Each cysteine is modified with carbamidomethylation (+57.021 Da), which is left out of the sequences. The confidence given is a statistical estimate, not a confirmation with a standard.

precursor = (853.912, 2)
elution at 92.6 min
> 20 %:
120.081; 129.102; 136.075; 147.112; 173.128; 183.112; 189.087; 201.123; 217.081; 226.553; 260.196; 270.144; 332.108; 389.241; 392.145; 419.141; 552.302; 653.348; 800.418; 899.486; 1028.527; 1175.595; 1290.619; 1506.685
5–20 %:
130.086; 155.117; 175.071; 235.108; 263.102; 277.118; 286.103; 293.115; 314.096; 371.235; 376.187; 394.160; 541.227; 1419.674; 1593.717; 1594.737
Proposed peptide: LSSEDFEVFTYELK
Certainty: 99%
Alternative assignments: none close
Chemical formula: C79H115N15O27
Monoisotopic mass: 1705.8087 Da
Share of listed intensity explained: 91%
Backbone bonds with an ion: 13 of 13
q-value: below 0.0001
From protein: Uncharacterized protein (Ferpe_1377, H9UD60)
Protein positions: 83-96
Order not fixed by the main ion series: none
Fragment matches: 147.11 -> y1+ +K, 260.20 -> y2+ +L, 389.24 -> y3+ +E, 552.30 -> y4+ +Y, 653.35 -> y5+ +T, 800.42 -> y6+ +F, 899.49 -> y7+ +V, 1028.53 -> y8+ +E, 1175.60 -> y9+ +F, 1290.62 -> y10+ +D, 1419.67 -> y11+ +E, 1506.69 -> y12+ +S, 1593.72 -> y13+ +S, 201.12 -> b2+ +LS, 129.10 -> y1-H2O+, 130.09 -> y1-NH3+, 183.11 -> b2-H2O+, 270.14 -> b3-H2O+, 173.13 -> a2+, 175.07 -> internal SS, 189.09 -> internal SE-CO, 217.08 -> internal SE, 235.11 -> internal DF-CO, 263.10 -> internal DF, 277.12 -> internal FE, 293.12 -> internal YE, 314.10 -> internal SED-H2O, 332.11 -> internal SED, 376.19 -> internal FEV, 392.15 -> internal EDF, 394.16 -> internal TYE, 419.14 -> internal SSED, 541.23 -> internal FTYE, 120.08 -> imm F, 136.08 -> imm Y

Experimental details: Material from Fervidobacterium pennivorans DSM 9078 was analysed. Conditions of this sample: strain: DSM 9078; genome: CP003260. Proteins were subjected to digestion with trypsin. The mass spectrometer was Orbitrap Exploris 480.